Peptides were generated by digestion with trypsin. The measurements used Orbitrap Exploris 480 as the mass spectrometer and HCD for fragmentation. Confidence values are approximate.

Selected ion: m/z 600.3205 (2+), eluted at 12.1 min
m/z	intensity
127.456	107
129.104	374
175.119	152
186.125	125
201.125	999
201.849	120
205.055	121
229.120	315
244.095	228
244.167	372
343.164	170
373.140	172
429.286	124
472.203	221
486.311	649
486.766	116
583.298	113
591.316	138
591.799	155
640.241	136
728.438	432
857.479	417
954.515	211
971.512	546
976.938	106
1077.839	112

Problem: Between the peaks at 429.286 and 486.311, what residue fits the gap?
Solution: Between the peaks lies a gap of 57.025, matching glycine (G), for which the residue mass is 57.021.

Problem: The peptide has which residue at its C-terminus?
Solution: K = lysine.

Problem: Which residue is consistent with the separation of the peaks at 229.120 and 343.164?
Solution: The distance between the peaks is 114.044, which fits the residue mass of asparagine (N), 114.043.

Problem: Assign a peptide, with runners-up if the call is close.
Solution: DLNEEIGGKPK (very strong)

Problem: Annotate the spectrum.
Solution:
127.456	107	unknown
129.104	374	y1-H2O
175.119	152	unknown
186.125	125	int(GK)
201.125	999	a2
201.849	120	unknown
205.055	121	unknown
229.120	315	b2
244.095	228	int(NE)
244.167	372	y2
343.164	170	b3
373.140	172	int(NEE)
429.286	124	y4
472.203	221	b4
486.311	649	y5
486.766	116	unknown
583.298	113	unknown
591.316	138	parent-H2O²⁺
591.799	155	parent-NH3²⁺
640.241	136	unknown
728.438	432	y7
857.479	417	y8
954.515	211	unknown
971.512	546	y9
976.938	106	unknown
1077.839	112	unknown